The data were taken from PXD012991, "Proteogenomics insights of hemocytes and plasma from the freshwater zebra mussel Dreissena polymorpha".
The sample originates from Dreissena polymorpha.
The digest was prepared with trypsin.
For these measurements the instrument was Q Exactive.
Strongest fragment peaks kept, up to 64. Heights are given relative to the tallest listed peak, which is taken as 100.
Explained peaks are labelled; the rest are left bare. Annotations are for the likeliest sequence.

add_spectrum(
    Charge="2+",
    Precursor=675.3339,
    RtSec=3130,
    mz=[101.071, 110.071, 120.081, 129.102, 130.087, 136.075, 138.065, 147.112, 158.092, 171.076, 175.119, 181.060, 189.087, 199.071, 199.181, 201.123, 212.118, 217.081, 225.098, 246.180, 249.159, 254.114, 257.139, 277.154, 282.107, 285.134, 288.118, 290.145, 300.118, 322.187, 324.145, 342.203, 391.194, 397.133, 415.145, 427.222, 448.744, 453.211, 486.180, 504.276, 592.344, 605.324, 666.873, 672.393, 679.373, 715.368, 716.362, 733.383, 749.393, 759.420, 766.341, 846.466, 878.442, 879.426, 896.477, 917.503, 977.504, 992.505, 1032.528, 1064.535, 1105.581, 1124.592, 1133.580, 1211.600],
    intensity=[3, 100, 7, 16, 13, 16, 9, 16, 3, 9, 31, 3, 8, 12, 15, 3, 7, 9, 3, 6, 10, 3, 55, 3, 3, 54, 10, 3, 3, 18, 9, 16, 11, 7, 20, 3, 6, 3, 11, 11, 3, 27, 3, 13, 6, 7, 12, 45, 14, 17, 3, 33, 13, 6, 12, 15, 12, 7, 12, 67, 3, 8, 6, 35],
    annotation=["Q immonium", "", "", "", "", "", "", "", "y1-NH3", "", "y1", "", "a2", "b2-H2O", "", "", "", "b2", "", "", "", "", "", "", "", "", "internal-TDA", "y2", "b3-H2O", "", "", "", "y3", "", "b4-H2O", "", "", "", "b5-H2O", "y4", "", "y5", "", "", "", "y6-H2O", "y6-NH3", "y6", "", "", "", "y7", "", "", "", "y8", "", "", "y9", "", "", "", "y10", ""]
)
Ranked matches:
- ESTDALQTLTDR	0.99
PTMs: none
Molecular formula: C54H92N16O24
Bond coverage: 10 of 11
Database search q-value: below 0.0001
Protein match: Ras GTPase-activating-like protein IQGAP1 (DPMN_106592, A0A9D4K591)
Position in protein: 1255-1266
Organism: Dreissena polymorpha
Observed mass: 1348.653 Da
Residues the ladder does not order: E1-S2
Probable second peptide in the scan: HFSVEGQLEFR, 2+, precursor 674.84. Ions: b2 285.134, y2 322.187, y6 749.393, y8 977.504, y9 1064.535, y10 1211.600